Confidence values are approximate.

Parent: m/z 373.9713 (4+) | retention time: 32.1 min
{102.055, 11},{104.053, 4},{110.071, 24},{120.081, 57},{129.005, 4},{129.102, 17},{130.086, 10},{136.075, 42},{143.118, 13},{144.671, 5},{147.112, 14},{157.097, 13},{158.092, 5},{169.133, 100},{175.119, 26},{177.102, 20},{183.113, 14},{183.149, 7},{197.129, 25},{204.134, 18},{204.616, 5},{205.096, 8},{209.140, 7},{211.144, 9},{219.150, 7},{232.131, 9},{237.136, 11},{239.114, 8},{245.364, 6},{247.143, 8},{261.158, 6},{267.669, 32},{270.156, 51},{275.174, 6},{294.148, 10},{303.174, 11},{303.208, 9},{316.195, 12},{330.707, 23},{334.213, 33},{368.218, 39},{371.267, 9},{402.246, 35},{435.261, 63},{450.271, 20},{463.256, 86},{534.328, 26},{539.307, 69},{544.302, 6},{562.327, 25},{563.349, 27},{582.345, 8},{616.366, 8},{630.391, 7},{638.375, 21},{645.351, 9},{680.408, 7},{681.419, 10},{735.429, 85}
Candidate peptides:
#1 YK[Trimethyl]EVPVPVHVQR - 90%
Modifications: trimethylation on K2
Monoisotopic mass: 1491.8562 Da
Intensity explained: 64%
Bonds covered: 9 of 11
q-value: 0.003
From protein: Alveolin domain containing intermediate filament IMC4 (ALV4, A0A125YPZ0)
Protein's organism: Toxoplasma gondii
Neutral mass: 1491.856 Da
Fragment ions: 175.12 = y1 +R; 303.17 = y2 +Q; 402.25 = y3 +V; 539.31 = y4 +H; 270.16 = y4++; 638.38 = y5 +V; 735.43 = y6 +P; 368.22 = y6++; 334.21 = b2 +YK[Trimethyl]; 463.26 = b3 +E; 232.13 = b3++; 562.33 = b4 +V; 158.09 = y1-NH3; 435.26 = a3; 534.33 = a4; 169.13 = int VP-CO; 197.13 = int VP; 209.14 = int VH-CO; 237.14 = int VH; 102.06 = immonium E; 110.07 = immonium H; 136.08 = immonium Y

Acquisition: This one is from Toxoplasma gondii ME49. Sample details: strain: ME49; extract: in-gel tryptic digest. The proteins had been digested by trypsin. Spectrometer: Orbitrap Eclipse.